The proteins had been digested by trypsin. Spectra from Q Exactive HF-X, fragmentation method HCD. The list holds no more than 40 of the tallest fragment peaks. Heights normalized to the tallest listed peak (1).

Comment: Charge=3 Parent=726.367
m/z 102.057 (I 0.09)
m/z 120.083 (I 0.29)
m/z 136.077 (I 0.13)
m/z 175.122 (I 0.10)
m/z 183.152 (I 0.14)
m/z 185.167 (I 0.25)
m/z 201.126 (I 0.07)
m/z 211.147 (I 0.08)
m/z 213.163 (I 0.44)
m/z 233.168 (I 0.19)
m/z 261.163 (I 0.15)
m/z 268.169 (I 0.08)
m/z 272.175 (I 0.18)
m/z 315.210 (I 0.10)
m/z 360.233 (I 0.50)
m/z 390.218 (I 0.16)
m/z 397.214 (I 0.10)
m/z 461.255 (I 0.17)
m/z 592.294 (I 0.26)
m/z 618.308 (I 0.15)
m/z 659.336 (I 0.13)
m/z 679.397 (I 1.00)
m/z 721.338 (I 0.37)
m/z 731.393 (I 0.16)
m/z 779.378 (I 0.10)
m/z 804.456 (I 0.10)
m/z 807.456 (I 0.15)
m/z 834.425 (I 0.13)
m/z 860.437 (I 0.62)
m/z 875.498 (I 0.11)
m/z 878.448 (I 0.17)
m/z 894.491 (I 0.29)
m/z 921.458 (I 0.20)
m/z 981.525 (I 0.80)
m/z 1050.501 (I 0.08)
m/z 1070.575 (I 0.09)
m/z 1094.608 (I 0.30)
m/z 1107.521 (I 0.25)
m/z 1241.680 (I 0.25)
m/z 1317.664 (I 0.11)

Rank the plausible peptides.
  RYPNSIEPLGESLEMASQR, near certain, 99%

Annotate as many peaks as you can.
[(175.122, "y1"), (390.218, "y3"), (461.255, "y4"), (592.294, "y5"), (721.338, "y6"), (834.425, "y7"), (921.458, "y8"), (1050.501, "y9"), (1107.521, "y10"), (1317.664, "y12"), (659.336, "y12 2+"), (618.308, "b5"), (731.393, "b6"), (860.437, "b7"), (1070.575, "b9"), (268.169, "int PLG"), (397.214, "int EPLG"), (102.057, "imm(E)"), (136.077, "imm(Y)")]

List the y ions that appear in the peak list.
y1, y3, y4, y5, y6, y7, y8, y9, y10 and y12.

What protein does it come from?
2,3-bisphosphoglycerate-dependent phosphoglycerate mutase (gpmA, A0A9Q3SY27, Leuconostoc gasicomitatum), residues 133 to 151.

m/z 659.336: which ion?
m/z 659.336 is assigned as y12 2+, that is, the last 12 residues (PLGESLEMASQR), charge 2+.

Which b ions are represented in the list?
b5, b6, b7 and b9.